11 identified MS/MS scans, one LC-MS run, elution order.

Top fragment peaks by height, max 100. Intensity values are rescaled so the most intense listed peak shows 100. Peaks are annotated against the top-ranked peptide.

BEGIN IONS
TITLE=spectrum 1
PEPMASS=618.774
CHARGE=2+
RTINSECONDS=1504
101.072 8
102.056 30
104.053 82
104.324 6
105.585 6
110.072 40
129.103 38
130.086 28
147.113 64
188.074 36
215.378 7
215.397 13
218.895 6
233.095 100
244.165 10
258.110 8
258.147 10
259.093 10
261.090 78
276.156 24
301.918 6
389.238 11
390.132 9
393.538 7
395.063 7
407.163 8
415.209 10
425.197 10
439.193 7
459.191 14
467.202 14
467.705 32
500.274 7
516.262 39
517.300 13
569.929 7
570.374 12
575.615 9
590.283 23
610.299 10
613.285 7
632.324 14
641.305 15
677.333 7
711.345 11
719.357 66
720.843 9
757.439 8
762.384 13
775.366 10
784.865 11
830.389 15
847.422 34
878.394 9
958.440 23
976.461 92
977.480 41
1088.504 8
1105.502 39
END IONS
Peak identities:
101.072 → imm. Q
102.056 → imm. E
104.053 → imm. M
129.103 → y1-H2O
130.086 → y1-NH3
147.113 → y1
233.095 → a2
258.110 → internal EQ
258.147 → y2-H2O
259.093 → internal EE
261.090 → b2
276.156 → y2
389.238 → y3
390.132 → b3
415.209 → y7-H2O²⁺
500.274 → y4-NH3
517.300 → y4
632.324 → y5
719.357 → y6
830.389 → y7-NH3
847.422 → y7
958.440 → y8-H2O
976.461 → y8
1105.502 → y9
Candidates:
- MEEQSDQLEK, confident
Modifications: none
Chemical formula: C49H81N13O22S
Bond coverage: 9 of 9
Precursor neutral mass: 1235.533 Da

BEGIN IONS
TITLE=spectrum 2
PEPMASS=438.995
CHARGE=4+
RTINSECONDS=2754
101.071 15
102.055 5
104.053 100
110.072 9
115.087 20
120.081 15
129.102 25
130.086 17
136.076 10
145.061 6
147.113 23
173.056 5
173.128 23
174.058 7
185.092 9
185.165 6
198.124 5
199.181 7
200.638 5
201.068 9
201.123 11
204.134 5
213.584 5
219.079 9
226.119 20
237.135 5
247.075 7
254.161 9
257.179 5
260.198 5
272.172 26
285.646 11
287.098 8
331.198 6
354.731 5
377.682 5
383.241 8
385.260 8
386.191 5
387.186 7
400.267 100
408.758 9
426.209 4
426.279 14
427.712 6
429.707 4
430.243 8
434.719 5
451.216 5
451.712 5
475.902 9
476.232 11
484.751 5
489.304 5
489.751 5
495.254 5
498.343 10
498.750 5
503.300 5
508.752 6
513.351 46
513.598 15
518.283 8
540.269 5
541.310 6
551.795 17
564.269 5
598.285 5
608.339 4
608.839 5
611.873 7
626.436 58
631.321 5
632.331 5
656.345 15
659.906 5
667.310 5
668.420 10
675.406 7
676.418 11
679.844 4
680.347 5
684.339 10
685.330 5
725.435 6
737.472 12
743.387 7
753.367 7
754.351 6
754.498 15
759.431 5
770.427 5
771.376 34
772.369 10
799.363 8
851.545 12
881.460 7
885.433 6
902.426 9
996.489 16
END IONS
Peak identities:
101.071 → imm. Q
104.053 → imm. M
129.102 → y1-H2O
130.086 → y1-NH3
145.061 → internal DG-CO
147.113 → y1
173.056 → internal DG
185.092 → internal SP
198.124 → internal PQ-CO
200.638 → y3²⁺
219.079 → a2
226.119 → internal PQ
247.075 → b2
254.161 → internal PR
257.179 → y4²⁺
287.098 → internal DGN
383.241 → y3-NH3
400.267 → y3
426.279 → y7²⁺
451.712 → b8²⁺
513.351 → y4
541.310 → y14³⁺
564.269 → b10²⁺
611.873 → y10²⁺
626.436 → y5
659.906 → y11-NH3²⁺
668.420 → y11²⁺
725.435 → y12²⁺
737.472 → y6-NH3
754.498 → y6
851.545 → y7
902.426 → b8
Candidates:
- MDGNLRQSPQLLPRK, confident
Modifications: none
Chemical formula: C74H129N25O22S
Bond coverage: 11 of 14
Precursor neutral mass: 1751.951 Da

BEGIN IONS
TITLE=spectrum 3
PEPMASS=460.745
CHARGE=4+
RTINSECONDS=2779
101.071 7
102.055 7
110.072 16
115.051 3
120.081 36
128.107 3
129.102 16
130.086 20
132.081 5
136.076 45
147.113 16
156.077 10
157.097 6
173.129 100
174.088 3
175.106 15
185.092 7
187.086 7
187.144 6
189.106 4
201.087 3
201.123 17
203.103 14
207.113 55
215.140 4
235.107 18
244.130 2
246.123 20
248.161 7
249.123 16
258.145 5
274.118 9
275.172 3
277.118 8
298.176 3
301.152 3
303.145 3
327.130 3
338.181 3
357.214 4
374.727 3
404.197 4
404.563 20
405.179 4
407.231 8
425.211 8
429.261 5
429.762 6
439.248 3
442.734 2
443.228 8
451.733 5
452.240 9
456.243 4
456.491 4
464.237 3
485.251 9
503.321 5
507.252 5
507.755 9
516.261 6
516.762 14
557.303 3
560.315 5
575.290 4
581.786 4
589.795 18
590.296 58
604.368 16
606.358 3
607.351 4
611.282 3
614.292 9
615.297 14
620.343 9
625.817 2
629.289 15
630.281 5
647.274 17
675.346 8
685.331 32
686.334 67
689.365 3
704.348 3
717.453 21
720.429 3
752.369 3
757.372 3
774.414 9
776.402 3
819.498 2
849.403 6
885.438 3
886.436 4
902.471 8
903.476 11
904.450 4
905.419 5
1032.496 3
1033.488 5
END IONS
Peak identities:
102.055 → a1
110.072 → imm. H
129.102 → y1-H2O
130.086 → y1-NH3
147.113 → y1
215.140 → a2
248.161 → y2
249.123 → b4-NH3²⁺
301.152 → y5²⁺
404.563 → y10³⁺
456.243 → p-H2O⁴⁺
456.491 → p-NH3⁴⁺
464.237 → y4
611.282 → b5-H2O
620.343 → b10²⁺
629.289 → b5
Candidates:
- ELDRDLRLVEHESTK, probable
Modifications: none
Chemical formula: C77H130N24O28
Bond coverage: 5 of 14
Precursor neutral mass: 1838.951 Da
Likely co-fragmented peptide: SLFEQVDREQK, charge 3, m/z 460.24; its peaks: b2 201.123, y2 275.172, y4 560.315, y5 675.346, y6 774.414, y7 902.471

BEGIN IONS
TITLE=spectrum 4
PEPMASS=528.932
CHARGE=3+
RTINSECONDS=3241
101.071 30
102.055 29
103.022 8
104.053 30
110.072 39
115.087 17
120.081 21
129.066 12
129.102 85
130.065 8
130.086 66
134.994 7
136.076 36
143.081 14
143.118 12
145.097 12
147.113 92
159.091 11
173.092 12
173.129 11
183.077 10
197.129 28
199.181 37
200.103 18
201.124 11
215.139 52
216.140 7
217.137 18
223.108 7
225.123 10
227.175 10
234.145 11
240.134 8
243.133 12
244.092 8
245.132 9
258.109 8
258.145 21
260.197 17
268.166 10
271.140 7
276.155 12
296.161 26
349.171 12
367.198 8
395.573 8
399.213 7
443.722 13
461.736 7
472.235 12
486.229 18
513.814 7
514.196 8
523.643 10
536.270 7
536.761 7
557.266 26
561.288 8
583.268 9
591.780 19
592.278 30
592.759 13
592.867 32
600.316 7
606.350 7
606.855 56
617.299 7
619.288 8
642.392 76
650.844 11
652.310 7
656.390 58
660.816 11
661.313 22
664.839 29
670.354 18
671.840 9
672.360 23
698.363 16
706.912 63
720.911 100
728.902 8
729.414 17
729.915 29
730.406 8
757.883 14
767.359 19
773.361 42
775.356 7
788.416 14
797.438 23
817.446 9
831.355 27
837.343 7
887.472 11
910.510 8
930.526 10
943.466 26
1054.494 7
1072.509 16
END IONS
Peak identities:
101.071 → imm. Q
102.055 → a1
110.072 → imm. H
129.102 → y1-H2O
130.086 → y1-NH3
147.113 → y1
215.139 → a2
216.140 → a2+i
225.123 → b2-H2O
243.133 → b2
271.140 → internal AAQ
296.161 → b3-H2O
349.171 → y3
367.198 → b4-H2O
443.722 → y8²⁺
472.235 → y9²⁺
486.229 → y4
536.761 → y10²⁺
557.266 → y5
591.780 → y11-H2O²⁺
592.278 → y11-NH3²⁺
670.354 → y6
773.361 → y7
943.466 → y9
1054.494 → y10-H2O
1072.509 → y10
Candidates:
- ELAAQEGLCIAHSDK, probable
Modifications: none
Chemical formula: C66H109N19O24S
Bond coverage: 10 of 14
Precursor neutral mass: 1583.774 Da

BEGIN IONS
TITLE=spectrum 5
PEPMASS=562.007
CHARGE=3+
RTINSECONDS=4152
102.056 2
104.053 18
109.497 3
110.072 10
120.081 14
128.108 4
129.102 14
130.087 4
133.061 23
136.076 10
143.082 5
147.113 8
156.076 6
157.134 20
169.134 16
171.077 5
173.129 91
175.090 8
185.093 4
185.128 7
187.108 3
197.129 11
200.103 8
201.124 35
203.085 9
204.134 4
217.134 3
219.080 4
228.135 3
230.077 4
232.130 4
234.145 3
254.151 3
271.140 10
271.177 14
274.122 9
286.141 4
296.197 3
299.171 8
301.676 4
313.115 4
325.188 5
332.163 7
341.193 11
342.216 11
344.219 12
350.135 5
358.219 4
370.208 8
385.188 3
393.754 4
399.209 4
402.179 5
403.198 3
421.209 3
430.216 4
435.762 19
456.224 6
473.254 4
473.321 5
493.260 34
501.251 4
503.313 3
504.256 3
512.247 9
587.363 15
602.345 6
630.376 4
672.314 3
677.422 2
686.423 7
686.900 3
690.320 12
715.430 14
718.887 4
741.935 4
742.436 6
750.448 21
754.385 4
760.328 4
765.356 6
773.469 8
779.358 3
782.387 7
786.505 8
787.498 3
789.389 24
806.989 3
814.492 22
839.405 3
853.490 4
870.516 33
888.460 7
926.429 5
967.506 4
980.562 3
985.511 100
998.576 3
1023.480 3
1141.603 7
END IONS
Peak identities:
120.081 → imm. F
129.102 → y1-H2O
130.087 → y1-NH3
147.113 → y1
157.134 → a2
185.128 → b2
271.140 → internal VNG
301.676 → b5²⁺
358.219 → b6²⁺
435.762 → y8²⁺
473.321 → y4
587.363 → y5
602.345 → b5
686.423 → y6
715.430 → b6
741.935 → y13-NH3²⁺
742.436 → y13-NH3²⁺+i
750.448 → y13²⁺
773.469 → y7
786.505 → a7
806.989 → y14²⁺
814.492 → b7
853.490 → y8-NH3
870.516 → y8
980.562 → b9-H2O
998.576 → b9
Candidates:
- ALFNRLVPSVNGIRK, confident
Modifications: none
Chemical formula: C76H130N24O19
Bond coverage: 10 of 14
Precursor neutral mass: 1682.999 Da
Likely co-fragmented peptide: SIMAAAGVPVVEGYHGK, charge 3, m/z 562.63; its peaks: b2 201.124, y2 204.134, b3 332.163, y3 341.193, y4 504.256, y6 690.320, y7 789.389, y8 888.460, y9 985.511, y11 1141.603

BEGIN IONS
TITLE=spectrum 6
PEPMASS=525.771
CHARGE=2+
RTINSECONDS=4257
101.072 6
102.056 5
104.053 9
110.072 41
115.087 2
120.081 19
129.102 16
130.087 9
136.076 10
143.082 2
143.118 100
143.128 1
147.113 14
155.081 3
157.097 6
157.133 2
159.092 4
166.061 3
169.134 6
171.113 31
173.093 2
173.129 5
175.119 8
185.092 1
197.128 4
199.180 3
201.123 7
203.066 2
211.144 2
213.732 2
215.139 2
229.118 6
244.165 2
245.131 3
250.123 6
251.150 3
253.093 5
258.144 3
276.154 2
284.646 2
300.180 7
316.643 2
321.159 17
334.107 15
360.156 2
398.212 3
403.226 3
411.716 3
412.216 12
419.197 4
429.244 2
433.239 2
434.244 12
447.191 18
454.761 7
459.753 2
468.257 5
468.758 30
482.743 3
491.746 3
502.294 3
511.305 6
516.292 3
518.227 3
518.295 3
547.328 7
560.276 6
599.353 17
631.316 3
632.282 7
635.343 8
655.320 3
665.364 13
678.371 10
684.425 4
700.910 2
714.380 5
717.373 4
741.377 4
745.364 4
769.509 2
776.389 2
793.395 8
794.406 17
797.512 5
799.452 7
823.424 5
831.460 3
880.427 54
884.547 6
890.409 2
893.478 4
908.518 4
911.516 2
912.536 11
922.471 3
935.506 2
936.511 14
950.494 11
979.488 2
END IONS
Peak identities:
104.053 → imm. M
129.102 → y1-H2O
130.087 → y1-NH3
143.118 → a2
147.113 → y1
171.113 → b2
250.123 → y2
258.144 → b3
321.159 → y3
334.107 → internal SDM
360.156 → internal DML
434.244 → y4
447.191 → internal SDML
547.328 → y5
678.371 → y6
793.395 → y7
880.427 → y8
979.488 → y9
Candidates:
- AVSDMLIACK, confident
Modifications: none
Chemical formula: C44H79N11O14S2
Bond coverage: 9 of 9
Precursor neutral mass: 1049.527 Da

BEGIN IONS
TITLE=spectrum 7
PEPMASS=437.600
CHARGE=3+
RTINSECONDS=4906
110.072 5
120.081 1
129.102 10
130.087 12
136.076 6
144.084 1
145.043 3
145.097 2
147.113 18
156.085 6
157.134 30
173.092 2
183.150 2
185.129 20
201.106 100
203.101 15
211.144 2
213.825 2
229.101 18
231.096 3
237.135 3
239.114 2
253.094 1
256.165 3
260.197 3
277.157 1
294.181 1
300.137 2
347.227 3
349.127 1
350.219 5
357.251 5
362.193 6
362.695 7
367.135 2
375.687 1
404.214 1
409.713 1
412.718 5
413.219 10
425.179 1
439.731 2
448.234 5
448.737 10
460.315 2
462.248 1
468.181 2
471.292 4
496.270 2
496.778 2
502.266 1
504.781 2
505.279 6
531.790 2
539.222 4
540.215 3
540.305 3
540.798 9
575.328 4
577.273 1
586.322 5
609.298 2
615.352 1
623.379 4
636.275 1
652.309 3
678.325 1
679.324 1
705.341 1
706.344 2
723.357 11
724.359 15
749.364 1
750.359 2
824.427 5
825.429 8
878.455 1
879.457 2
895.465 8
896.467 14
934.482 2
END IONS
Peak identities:
110.072 → imm. H
129.102 → y1-H2O
130.087 → y1-NH3
136.076 → imm. Y
147.113 → y1
237.135 → b2
260.197 → y2
347.227 → y3
350.219 → b3
460.315 → y4
575.328 → b6
623.379 → y5
Candidates:
- VHIPGAIYLSIK, probable
Modifications: none
Chemical formula: C63H103N15O15
Bond coverage: 8 of 11
Precursor neutral mass: 1309.778 Da

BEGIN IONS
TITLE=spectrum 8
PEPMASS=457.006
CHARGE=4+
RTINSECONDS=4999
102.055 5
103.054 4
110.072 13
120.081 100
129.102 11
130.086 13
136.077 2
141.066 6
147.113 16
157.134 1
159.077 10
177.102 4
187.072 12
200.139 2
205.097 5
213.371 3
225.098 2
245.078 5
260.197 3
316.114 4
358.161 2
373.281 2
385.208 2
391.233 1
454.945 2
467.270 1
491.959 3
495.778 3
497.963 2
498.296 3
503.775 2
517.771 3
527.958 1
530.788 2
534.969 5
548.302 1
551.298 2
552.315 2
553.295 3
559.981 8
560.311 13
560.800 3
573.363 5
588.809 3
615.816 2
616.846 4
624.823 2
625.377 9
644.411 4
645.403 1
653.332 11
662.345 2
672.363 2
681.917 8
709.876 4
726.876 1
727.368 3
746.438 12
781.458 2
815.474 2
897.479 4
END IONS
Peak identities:
102.055 → imm. E
110.072 → imm. H
120.081 → imm. F
129.102 → y1-H2O
130.086 → y1-NH3
147.113 → y1
159.077 → internal GE-CO
177.102 → a2
187.072 → internal GE
205.097 → b2
260.197 → y2
316.114 → internal GEE
373.281 → y3
385.208 → internal AAEL
391.233 → y7²⁺
454.945 → y12³⁺
497.963 → y13³⁺
498.296 → y13³⁺+i
559.981 → y15³⁺
560.311 → y15³⁺+i
573.363 → y5
625.377 → y11²⁺
653.332 → b12-H2O²⁺
662.345 → b12²⁺
681.917 → y12²⁺
726.876 → b13²⁺
746.438 → y13²⁺
781.458 → y7
Candidates:
- FGEEIARLQHAAELIK, confident
Modifications: none
Chemical formula: C82H133N23O24
Bond coverage: 11 of 15
Precursor neutral mass: 1823.995 Da

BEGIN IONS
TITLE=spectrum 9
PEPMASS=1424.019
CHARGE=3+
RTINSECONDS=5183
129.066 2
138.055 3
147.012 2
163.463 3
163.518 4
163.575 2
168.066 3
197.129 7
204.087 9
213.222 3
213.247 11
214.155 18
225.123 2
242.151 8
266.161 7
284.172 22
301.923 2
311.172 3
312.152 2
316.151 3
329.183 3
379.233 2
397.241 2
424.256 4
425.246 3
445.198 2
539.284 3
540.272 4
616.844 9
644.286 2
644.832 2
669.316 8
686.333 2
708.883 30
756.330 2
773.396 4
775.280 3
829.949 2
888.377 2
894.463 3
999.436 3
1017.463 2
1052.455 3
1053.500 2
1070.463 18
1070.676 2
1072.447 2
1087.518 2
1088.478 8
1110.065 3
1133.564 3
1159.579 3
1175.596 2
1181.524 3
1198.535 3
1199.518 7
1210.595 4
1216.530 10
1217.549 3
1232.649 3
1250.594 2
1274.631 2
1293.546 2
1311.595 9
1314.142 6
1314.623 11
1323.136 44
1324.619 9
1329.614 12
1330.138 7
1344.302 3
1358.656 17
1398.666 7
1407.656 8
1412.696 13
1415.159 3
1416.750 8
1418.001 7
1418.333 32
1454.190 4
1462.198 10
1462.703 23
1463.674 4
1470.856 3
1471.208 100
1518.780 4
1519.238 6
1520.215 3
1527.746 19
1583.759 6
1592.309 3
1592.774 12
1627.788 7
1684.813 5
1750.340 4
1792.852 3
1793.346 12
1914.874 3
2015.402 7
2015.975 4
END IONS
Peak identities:
214.155 → a2
225.123 → b2-NH3
242.151 → b2
266.161 → y2-H2O
284.172 → y2
311.172 → b3-H2O
312.152 → b3-NH3
316.151 → internal SID
329.183 → b3
424.256 → b4-H2O
425.246 → b4-NH3
539.284 → b5-H2O
540.272 → b5-NH3
616.844 → y10²⁺
669.316 → b6-NH3
686.333 → b6
708.883 → y12²⁺
756.330 → b7-NH3
773.396 → y13²⁺
829.949 → y14²⁺
894.463 → y15²⁺
999.436 → b9-NH3
1070.463 → b10-NH3
1110.065 → y19²⁺
1198.535 → b11-H2O
1199.518 → b11-NH3
1216.530 → b11
1274.631 → y22²⁺
1311.595 → b12-H2O
1314.142 → y23-H2O²⁺
1314.623 → y23-NH3²⁺
1323.136 → y23²⁺
1329.614 → b12
1358.656 → y24²⁺
1416.750 → y12
1418.001 → p-H2O³⁺
1418.333 → p-NH3³⁺
1462.198 → y26-H2O²⁺
1462.703 → y26-NH3²⁺
1471.208 → y26²⁺
1519.238 → y27-NH3²⁺
1527.746 → y27²⁺
1583.759 → y28-NH3²⁺
1627.788 → y29²⁺
1684.813 → y30²⁺
1792.852 → y32²⁺
1914.874 → y34²⁺
Candidates:
- QISIDESENAELPQAPEAENSTEELEPSPPLRQLEDHK, probable
Modifications: none
Chemical formula: C180H285N49O71
Bond coverage: 18 of 37
Precursor neutral mass: 4269.035 Da

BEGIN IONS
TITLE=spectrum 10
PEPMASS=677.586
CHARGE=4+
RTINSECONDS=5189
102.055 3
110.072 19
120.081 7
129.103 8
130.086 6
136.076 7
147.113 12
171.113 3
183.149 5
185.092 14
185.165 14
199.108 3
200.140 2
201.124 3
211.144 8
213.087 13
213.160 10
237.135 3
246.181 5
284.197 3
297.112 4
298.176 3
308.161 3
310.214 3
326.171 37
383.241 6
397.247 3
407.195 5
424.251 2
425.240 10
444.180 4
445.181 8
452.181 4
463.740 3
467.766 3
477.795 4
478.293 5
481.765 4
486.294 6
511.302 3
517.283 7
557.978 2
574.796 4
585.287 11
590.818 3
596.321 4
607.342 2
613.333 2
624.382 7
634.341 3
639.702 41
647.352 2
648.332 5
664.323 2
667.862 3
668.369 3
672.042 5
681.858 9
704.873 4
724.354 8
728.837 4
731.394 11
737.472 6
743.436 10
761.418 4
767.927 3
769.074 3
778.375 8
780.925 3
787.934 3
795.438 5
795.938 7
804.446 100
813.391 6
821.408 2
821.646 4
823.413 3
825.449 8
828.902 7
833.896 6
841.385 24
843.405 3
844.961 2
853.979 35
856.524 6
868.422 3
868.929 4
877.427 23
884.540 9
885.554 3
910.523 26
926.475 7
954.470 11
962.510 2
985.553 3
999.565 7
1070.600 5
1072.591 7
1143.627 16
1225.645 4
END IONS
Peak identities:
102.055 → imm. E
120.081 → imm. F
129.103 → y1-H2O
130.086 → y1-NH3
136.076 → imm. Y
147.113 → y1
452.181 → y4
585.287 → y15³⁺
728.837 → y12²⁺
778.375 → y13²⁺
813.391 → a7
828.902 → y14²⁺
841.385 → b7
868.422 → y15-H2O²⁺
868.929 → y15-H2O²⁺+i
877.427 → y15²⁺
926.475 → a8
954.470 → b8
Candidates:
- GTFRESYIPTVEDTYRQVISCDK, probable
Modifications: none
Chemical formula: C118H183N31O40S
Bond coverage: 7 of 22
Precursor neutral mass: 2706.315 Da
Likely co-fragmented peptide: DPLVPRFHADFLLQHVK, charge 3, m/z 678.04; its peaks: b2 213.087, y2 246.181, b3 326.171, y3 383.241, b4 425.240, y4 511.302, y5 624.382, y6 737.472, y7 884.540, y8 999.565, y9 1070.600

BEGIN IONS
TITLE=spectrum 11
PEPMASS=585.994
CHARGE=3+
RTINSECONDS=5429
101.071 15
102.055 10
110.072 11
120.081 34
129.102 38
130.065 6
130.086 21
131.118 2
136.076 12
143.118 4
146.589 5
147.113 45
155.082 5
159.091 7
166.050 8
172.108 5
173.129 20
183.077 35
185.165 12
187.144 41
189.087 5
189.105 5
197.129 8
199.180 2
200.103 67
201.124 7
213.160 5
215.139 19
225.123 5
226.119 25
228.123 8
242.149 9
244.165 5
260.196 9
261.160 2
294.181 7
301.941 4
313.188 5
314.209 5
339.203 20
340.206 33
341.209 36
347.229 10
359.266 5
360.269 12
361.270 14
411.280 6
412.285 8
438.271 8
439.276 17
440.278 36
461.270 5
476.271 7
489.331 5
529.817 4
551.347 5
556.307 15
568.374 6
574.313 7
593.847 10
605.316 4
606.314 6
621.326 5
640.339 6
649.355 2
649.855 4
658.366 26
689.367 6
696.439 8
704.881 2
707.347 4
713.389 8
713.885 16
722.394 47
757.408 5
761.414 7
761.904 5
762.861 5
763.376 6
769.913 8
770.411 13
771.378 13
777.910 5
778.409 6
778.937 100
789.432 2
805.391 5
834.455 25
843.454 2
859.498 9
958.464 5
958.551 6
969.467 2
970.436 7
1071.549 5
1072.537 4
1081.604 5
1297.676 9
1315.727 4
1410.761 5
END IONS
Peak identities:
101.071 → imm. Q
102.055 → imm. E
129.102 → y1-H2O
130.086 → y1-NH3
147.113 → y1
172.108 → a2
183.077 → b2-NH3
200.103 → b2
260.196 → y2
313.188 → b3
347.229 → y3
476.271 → y4
529.817 → y9²⁺
593.847 → y10²⁺
605.316 → y5
649.355 → y11-H2O²⁺
649.855 → y11-NH3²⁺
658.366 → y11²⁺
713.389 → y12-H2O²⁺
713.885 → y12-NH3²⁺
722.394 → y12²⁺
778.937 → y13²⁺
789.432 → y7
834.455 → y14-NH3²⁺
1315.727 → y11
Candidates:
- AQLQEQLRALEESLK, confident
Modifications: none
Chemical formula: C75H130N22O26
Bond coverage: 11 of 14
Precursor neutral mass: 1754.960 Da

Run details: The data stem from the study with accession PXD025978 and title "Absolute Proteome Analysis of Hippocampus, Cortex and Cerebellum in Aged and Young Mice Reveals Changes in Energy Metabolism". The biological source of the sample is Mus musculus. Brain regions lysed in SDS; MED FASP digestion with LysC then trypsin without cysteine alkylation; LC-MS/MS on Q Exactive HF; MaxQuant analysis with total protein approach quantification. The sample: strain: C57BL/10J; extract: SDS lysate, MED FASP LysC and trypsin digest. Proteins were subjected to digestion with trypsin. The measurements used Q Exactive HF as the mass spectrometer and HCD for fragmentation.